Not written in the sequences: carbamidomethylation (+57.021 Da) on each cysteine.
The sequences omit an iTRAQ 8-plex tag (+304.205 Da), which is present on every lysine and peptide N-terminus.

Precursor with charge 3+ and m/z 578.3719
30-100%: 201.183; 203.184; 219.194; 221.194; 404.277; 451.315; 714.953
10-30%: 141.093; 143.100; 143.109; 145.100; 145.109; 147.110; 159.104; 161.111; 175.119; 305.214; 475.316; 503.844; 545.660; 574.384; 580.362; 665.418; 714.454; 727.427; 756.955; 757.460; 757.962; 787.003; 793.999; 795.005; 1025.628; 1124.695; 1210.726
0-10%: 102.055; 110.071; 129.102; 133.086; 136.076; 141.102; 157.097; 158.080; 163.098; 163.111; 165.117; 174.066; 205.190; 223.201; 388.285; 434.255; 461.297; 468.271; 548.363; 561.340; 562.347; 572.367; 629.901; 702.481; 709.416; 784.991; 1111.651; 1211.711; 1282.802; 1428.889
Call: VAVKFEK
Confidence in the match: high, 99%
Modifications: only the fixed ones
Chemical formula: C60[13C]21H137N18[15N]3O19
Mass error: -4.4 ppm
Bond coverage: 6 of 6
Precursor neutral mass: 1732.094 Da
Residues whose order the peaks leave open: none
Explained peaks:
102.06 → immonium E
305.21 → cleaved tag
404.28 → b1
451.32 → y1
475.32 → b2
503.84 → b4^2+
562.35 → y2-H2O
572.37 → parent-H2O^3+
574.38 → b3
580.36 → y2
629.90 → y5^2+
665.42 → y6^2+
709.42 → y3-H2O
727.43 → y3
1282.80 → b6

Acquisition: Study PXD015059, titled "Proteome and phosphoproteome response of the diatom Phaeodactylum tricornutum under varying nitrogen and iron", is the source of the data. The sample material stems from Phaeodactylum tricornutum. Experimental condition: material: cells; fraction: fraction 2. Spectra were acquired on LTQ Orbitrap Velos.